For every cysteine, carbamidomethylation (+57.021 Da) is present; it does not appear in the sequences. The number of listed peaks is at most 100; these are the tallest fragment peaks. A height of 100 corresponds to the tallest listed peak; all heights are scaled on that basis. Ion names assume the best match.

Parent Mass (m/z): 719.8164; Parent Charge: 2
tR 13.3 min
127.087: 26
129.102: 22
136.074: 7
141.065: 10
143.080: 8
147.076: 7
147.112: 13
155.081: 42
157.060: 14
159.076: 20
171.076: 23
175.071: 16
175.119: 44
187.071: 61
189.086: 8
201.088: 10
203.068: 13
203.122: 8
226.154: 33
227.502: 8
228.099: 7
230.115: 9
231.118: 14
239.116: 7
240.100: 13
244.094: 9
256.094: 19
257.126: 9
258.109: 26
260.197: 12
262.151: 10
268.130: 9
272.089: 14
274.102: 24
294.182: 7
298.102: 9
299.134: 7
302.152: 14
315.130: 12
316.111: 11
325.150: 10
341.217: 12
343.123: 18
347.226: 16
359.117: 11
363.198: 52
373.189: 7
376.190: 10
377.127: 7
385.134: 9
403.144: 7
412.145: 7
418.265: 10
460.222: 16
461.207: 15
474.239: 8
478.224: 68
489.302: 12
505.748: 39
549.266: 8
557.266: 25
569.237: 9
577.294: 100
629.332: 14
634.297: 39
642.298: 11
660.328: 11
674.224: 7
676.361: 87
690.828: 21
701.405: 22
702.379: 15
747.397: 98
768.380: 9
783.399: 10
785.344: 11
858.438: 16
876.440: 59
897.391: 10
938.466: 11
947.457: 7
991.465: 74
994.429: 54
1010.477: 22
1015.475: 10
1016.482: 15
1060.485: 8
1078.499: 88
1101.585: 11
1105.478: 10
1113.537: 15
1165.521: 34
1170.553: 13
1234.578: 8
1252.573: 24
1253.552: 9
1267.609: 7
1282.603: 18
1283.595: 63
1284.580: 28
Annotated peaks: y_1 +R (175.119), y_2 +S (262.151), y_3 +T (363.198), y_4 +D (478.224), y_5 +V (577.294), y_6 +V (676.361), y_7 +A (747.397), y_8 +E (876.440), y_9 +D (991.465), y_10 +S (1078.499), y_11 +S (1165.521), y_12 +S (1252.573), b_2 +AD (187.071), b_3 +S (274.102), y_8-H2O (858.438), y_10-H2O (1060.485), b_3-H2O (256.094), b_4-H2O (343.123), b_7-H2O (674.224), a_2 (159.076), internal-SS-CO (147.076), internal-SS-H2O (157.060), internal-TS-H2O (171.076), internal-SS (175.071), internal-TS (189.086), internal-EA (201.088), internal-DEA-H2O (298.102), internal-DEA (316.111), internal-DSSS (377.127), internal-SDEA (403.144)
Likeliest peptide: ADSSSDEAVVDTSR [99%]
Modified residues: none
Molecular formula: C55H91N17O28
Intensity explained: 49%
Cleavages seen: 12 of 13
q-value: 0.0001
Order taken from the database: A1-D2

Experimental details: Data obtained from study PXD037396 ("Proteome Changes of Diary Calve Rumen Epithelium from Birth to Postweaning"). Biological source: Bos taurus. Conditions of this sample: strain: Holstein; material: rumen epithelium. The proteins were cleaved with trypsin. Peptides were fragmented with HCD and the spectra were recorded on Q Exactive HF.